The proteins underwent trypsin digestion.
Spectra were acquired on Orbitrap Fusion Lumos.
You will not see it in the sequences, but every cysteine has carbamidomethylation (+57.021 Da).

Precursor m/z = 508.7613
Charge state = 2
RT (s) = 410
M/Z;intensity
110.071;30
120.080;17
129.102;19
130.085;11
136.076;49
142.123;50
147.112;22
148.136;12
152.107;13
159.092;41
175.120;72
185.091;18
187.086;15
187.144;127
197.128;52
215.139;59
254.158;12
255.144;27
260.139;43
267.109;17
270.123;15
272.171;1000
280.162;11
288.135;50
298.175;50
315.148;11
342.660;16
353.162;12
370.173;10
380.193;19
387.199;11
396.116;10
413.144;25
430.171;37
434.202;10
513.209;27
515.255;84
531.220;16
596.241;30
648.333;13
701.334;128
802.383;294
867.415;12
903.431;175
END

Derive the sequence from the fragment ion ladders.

Given a precursor m/z of 508.7613 and a charge of 2+, the neutral mass equals 1015.508 Da.

y ladder from the C-terminus, baseline water + proton = 19.018:
y1 175.120: +156.102 = R
y2 272.171: +97.051 = P
y3 387.199: +115.028 = D
y4 515.255: +128.056 = Q
y5 701.334: +186.079 = W
y6 802.383: +101.049 = T
y7 903.431: +101.048 = T
From: last y ion; to: whole peptide (MH+); difference: 113.08 = L/I

The match is ITTWQDPR (calculated mass 1015.509 Da). These steps cannot tell L from I.

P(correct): 0.99
Ions assigned: 175.120 y1; 272.171 y2; 387.199 y3; 515.255 y4; 701.334 y5; 802.383 y6; 903.431 y7; 215.139 b2; 255.144 y2-17; 370.173 y3-17; 342.660 y5-17^2; 197.128 b2-18; 298.175 b3-18; 187.144 a2; 260.139 int(TW-28); 270.123 int(TW-18); 288.135 int(TW); 430.171 int(WQD); 531.220 int(TWQD); 159.092 W immonium